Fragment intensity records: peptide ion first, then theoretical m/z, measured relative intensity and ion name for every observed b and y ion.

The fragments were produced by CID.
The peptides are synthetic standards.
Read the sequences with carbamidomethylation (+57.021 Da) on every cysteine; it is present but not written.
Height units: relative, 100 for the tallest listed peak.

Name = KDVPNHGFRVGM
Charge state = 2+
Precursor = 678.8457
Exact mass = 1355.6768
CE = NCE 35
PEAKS
244.129 -- 10.0 (b2)
343.198 -- 22.0 (b3)
402.203 -- 7.0 (y7++)
440.250 -- 2.0 (b4)
448.225 -- 2.0 (b8++)
459.224 -- 7.0 (y8++)
462.249 -- 10.0 (y4)
507.751 -- 45.0 (y9++)
526.275 -- 13.0 (b9++)
554.293 -- 4.0 (b5)
557.285 -- 93.0 (y10++)
575.809 -- 11.0 (b10++)
604.320 -- 16.0 (b11++)
609.318 -- 7.0 (y5)
614.798 -- 37.0 (y11++)
666.339 -- 36.0 (y6)
691.352 -- 7.0 (b6)
748.374 -- 3.0 (b7)
803.398 -- 22.0 (y7)
895.442 -- 6.0 (b8)
917.441 -- 12.0 (y8)
1014.494 -- 100.0 (y9)
1051.543 -- 1.0 (b9)
1113.562 -- 24.0 (y10)
1228.589 -- 10.0 (y11)

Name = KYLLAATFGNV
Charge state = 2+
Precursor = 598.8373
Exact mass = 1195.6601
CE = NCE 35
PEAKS
232.129 -- 5.0 (y2)
289.151 -- 6.0 (y3)
292.166 -- 2.0 (b2)
381.231 -- 3.0 (b7++)
405.250 -- 15.0 (b3)
436.219 -- 34.0 (y4)
454.766 -- 12.0 (b8++)
483.276 -- 15.0 (b9++)
518.334 -- 44.0 (b4)
537.267 -- 57.0 (y5)
540.298 -- 100.0 (b10++)
589.371 -- 91.0 (b5)
608.304 -- 22.0 (y6)
660.408 -- 54.0 (b6)
679.341 -- 32.0 (y7)
761.456 -- 39.0 (b7)
792.425 -- 17.0 (y8)
905.509 -- 3.0 (y9)
908.524 -- 17.0 (b8)
965.545 -- 11.0 (b9)
1079.588 -- 10.0 (b10)

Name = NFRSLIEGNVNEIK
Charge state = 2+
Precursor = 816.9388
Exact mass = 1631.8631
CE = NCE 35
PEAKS
260.197 -- 16.0 (y2)
262.119 -- 3.0 (b2)
387.211 -- 5.0 (y7++)
389.239 -- 6.0 (y3)
418.220 -- 12.0 (b3)
451.733 -- 3.0 (y8++)
459.246 -- 2.0 (b8++)
503.282 -- 20.0 (y4)
505.252 -- 7.0 (b4)
508.275 -- 6.0 (y9++)
516.267 -- 3.0 (b9++)
564.817 -- 2.0 (y10++)
565.801 -- 14.0 (b10++)
602.351 -- 11.0 (y5)
608.333 -- 3.0 (y11++)
618.336 -- 15.0 (b5)
622.823 -- 5.0 (b11++)
686.383 -- 15.0 (y12++)
687.344 -- 72.0 (b12++)
716.394 -- 9.0 (y6)
731.420 -- 70.0 (b6)
743.886 -- 17.0 (b13++)
759.917 -- 7.0 (y13++)
773.415 -- 73.0 (y7)
860.462 -- 70.0 (b7)
902.458 -- 33.0 (y8)
917.484 -- 16.0 (b8)
1015.542 -- 18.0 (y9)
1031.527 -- 32.0 (b9)
1128.626 -- 6.0 (y10)
1130.595 -- 52.0 (b10)
1215.658 -- 19.0 (y11)
1244.638 -- 25.0 (b11)
1371.759 -- 3.0 (y12)
1373.681 -- 100.0 (b12)
1486.765 -- 40.0 (b13)

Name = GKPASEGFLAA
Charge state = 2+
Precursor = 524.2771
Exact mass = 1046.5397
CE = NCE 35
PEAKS
161.092 -- 9.0 (y2)
186.124 -- 40.0 (b2)
274.176 -- 6.0 (y3)
354.214 -- 7.0 (b4)
387.693 -- 2.0 (b8++)
421.245 -- 3.0 (y4)
441.246 -- 14.0 (b5)
444.235 -- 7.0 (b9++)
478.266 -- 7.0 (y5)
479.753 -- 44.0 (b10++)
495.766 -- 4.0 (y10++)
570.288 -- 11.0 (b6)
607.309 -- 6.0 (y6)
627.310 -- 5.0 (b7)
694.341 -- 15.0 (y7)
774.378 -- 31.0 (b8)
862.430 -- 100.0 (y9)
887.462 -- 62.0 (b9)
958.499 -- 7.0 (b10)

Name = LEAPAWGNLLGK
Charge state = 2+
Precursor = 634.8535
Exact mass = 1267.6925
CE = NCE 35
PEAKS
204.134 -- 3.0 (y2)
243.134 -- 30.0 (b2)
314.171 -- 28.0 (b3)
317.218 -- 3.0 (y3)
430.302 -- 2.0 (y4)
478.272 -- 50.0 (y9++)
482.261 -- 5.0 (b5)
513.790 -- 96.0 (y10++)
544.345 -- 2.0 (y5)
578.311 -- 1.0 (y11++)
601.367 -- 28.0 (y6)
668.340 -- 18.0 (b6)
725.362 -- 2.0 (b7)
787.446 -- 15.0 (y7)
858.483 -- 5.0 (y8)
952.489 -- 3.0 (b9)
955.536 -- 100.0 (y9)
1026.573 -- 39.0 (y10)
1065.573 -- 12.0 (b10)
1122.594 -- 2.0 (b11)
1155.616 -- 1.0 (y11)

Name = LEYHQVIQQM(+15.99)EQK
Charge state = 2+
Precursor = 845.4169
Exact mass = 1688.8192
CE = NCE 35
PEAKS
404.214 -- 5.6 (y3)
460.729 -- 5.6 (y7++)
543.256 -- 33.3 (b4)
551.249 -- 19.4 (y4)
570.296 -- 5.6 (b9++)
642.822 -- 38.9 (y10++)
643.814 -- 8.3 (b10++)
671.315 -- 38.9 (b5)
679.308 -- 19.4 (y5)
708.335 -- 11.1 (b11++)
724.354 -- 100.0 (y11++)
770.383 -- 86.1 (b6)
772.364 -- 11.1 (b12++)
788.875 -- 11.1 (y12++)
807.367 -- 72.2 (y6)
883.467 -- 63.9 (b7)
920.451 -- 83.3 (y7)
1011.526 -- 50.0 (b8)
1019.519 -- 58.3 (y8)
1139.584 -- 22.2 (b9)
1147.578 -- 52.8 (y9)
1284.636 -- 11.1 (y10)
1286.620 -- 16.7 (b10)
1415.662 -- 19.4 (b11)
1543.721 -- 5.6 (b12)

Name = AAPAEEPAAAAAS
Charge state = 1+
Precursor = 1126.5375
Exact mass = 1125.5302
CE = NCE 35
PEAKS
558.288 -- 17.0 (y7)
569.257 -- 4.0 (b6)
666.309 -- 7.0 (b7)
687.331 -- 3.0 (y8)
737.346 -- 12.0 (b8)
808.384 -- 39.0 (b9)
816.373 -- 1.0 (y9)
879.421 -- 56.0 (b10)
950.458 -- 75.0 (b11)
984.463 -- 70.0 (y11)
1021.495 -- 100.0 (b12)
1055.500 -- 1.0 (y12)

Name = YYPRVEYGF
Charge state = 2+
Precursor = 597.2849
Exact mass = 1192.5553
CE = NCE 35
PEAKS
223.108 -- 5.0 (y2)
327.134 -- 24.0 (b2)
386.171 -- 7.0 (y3)
434.222 -- 16.0 (y7++)
486.235 -- 2.0 (b7++)
514.745 -- 11.0 (b8++)
515.214 -- 8.0 (y4)
580.288 -- 5.0 (b4)
679.356 -- 2.0 (b5)
770.383 -- 2.0 (y6)
808.399 -- 12.0 (b6)
867.436 -- 100.0 (y7)
971.462 -- 8.0 (b7)
1028.484 -- 5.0 (b8)

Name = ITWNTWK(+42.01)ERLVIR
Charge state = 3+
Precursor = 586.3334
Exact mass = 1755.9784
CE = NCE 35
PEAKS
215.139 -- 13.0 (b2)
288.203 -- 2.0 (y2)
328.732 -- 3.0 (y5++)
387.271 -- 1.0 (y3)
393.253 -- 5.0 (y6++)
478.306 -- 10.0 (y7++)
500.355 -- 3.0 (y4)
515.261 -- 50.0 (b4)
571.346 -- 33.0 (y8++)
616.309 -- 3.0 (b5)
621.870 -- 23.0 (y9++)
629.322 -- 1.0 (b9++)
678.891 -- 26.0 (y10++)
771.931 -- 100.0 (y11++)
791.941 -- 1.0 (b12++)
822.454 -- 63.0 (y12++)

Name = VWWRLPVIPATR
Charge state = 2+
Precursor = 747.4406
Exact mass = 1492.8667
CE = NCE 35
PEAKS
276.167 -- 2.0 (y2)
286.155 -- 11.0 (b2)
347.204 -- 1.0 (y3)
377.235 -- 1.0 (y7++)
444.257 -- 36.0 (y4)
469.274 -- 1.0 (b7++)
472.234 -- 5.0 (b3)
511.827 -- 15.0 (y9++)
525.816 -- 2.0 (b8++)
557.341 -- 11.0 (y5)
574.342 -- 2.0 (b9++)
604.867 -- 17.0 (y10++)
609.861 -- 3.0 (b10++)
628.335 -- 53.0 (b4)
656.409 -- 5.0 (y6)
697.906 -- 9.0 (y11++)
741.419 -- 6.0 (b5)
753.462 -- 72.0 (y7)
838.472 -- 2.0 (b6)
866.546 -- 78.0 (y8)
937.541 -- 22.0 (b7)
1022.647 -- 28.0 (y9)
1050.625 -- 100.0 (b8)
1147.677 -- 1.0 (b9)
1218.715 -- 10.0 (b10)
1319.762 -- 23.0 (b11)

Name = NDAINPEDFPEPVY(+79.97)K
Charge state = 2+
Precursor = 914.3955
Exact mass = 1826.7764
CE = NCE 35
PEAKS
301.114 -- 19.0 (b3)
390.142 -- 12.0 (y2)
414.198 -- 15.0 (b4)
528.241 -- 9.0 (b5)
537.731 -- 2.0 (y8++)
586.264 -- 42.0 (y4)
602.252 -- 4.0 (y9++)
625.294 -- 3.0 (b6)
650.779 -- 10.0 (y10++)
707.800 -- 15.0 (y11++)
715.306 -- 4.0 (y5)
754.337 -- 4.0 (b7)
764.342 -- 5.0 (y12++)
799.861 -- 13.0 (y13++)
812.359 -- 47.0 (y6)
857.374 -- 10.0 (y14++)
869.364 -- 32.0 (b8)
959.427 -- 32.0 (y7)
1016.432 -- 21.0 (b9)
1074.454 -- 9.0 (y8)
1113.485 -- 4.0 (b10)
1203.497 -- 7.0 (y9)
1242.527 -- 33.0 (b11)
1300.550 -- 100.0 (y10)
1414.593 -- 59.0 (y11)
1438.649 -- 7.0 (b13)
1527.677 -- 5.0 (y12)
1598.714 -- 1.0 (y13)
1681.678 -- 9.0 (b14)

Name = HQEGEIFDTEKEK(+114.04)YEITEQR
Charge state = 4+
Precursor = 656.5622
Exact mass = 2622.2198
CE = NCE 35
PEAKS
216.614 -- 2.0 (y3++)
266.125 -- 6.0 (b2)
267.138 -- 4.0 (y4++)
303.178 -- 21.0 (y2)
323.680 -- 4.0 (y5++)
347.661 -- 2.0 (b6++)
388.201 -- 1.0 (y6++)
395.167 -- 2.0 (b3)
421.196 -- 6.0 (b7++)
432.220 -- 21.0 (y3)
438.870 -- 2.0 (b11+++)
452.189 -- 3.0 (b4)
469.733 -- 3.0 (y7++)
478.709 -- 3.0 (b8++)
479.916 -- 2.0 (y10+++)
529.233 -- 15.0 (b9++)
533.268 -- 100.0 (y4)
556.613 -- 16.0 (y12+++)
562.597 -- 5.0 (b13+++)
581.231 -- 51.0 (b5)
590.801 -- 4.0 (y8++)
593.754 -- 4.0 (b10++)
594.955 -- 8.0 (y13+++)
616.951 -- 6.0 (b14+++)
643.978 -- 25.0 (y14+++)
646.352 -- 58.0 (y5)
659.966 -- 2.0 (b15+++)
681.672 -- 7.0 (y15+++)
694.315 -- 93.0 (b6)
697.660 -- 37.0 (b16+++)
719.370 -- 20.0 (y10++)
722.323 -- 18.0 (b12++)
724.687 -- 2.0 (y16+++)
731.343 -- 23.0 (b17+++)
743.694 -- 4.0 (y17+++)
774.357 -- 14.0 (b18+++)
775.394 -- 43.0 (y6)
783.892 -- 19.0 (y11++)
786.708 -- 6.0 (y18+++)
817.043 -- 6.0 (b19+++)
829.394 -- 16.0 (y19+++)
834.415 -- 26.0 (y12++)
841.384 -- 21.0 (b7)
843.392 -- 14.0 (b13++)
891.929 -- 40.0 (y13++)
924.924 -- 12.0 (b14++)
938.458 -- 12.0 (y7)
956.411 -- 28.0 (b8)
965.463 -- 21.0 (y14++)
989.445 -- 16.0 (b15++)
1045.987 -- 4.0 (b16++)
1057.458 -- 2.0 (b9)
1115.037 -- 2.0 (y17++)
1186.501 -- 4.0 (b10)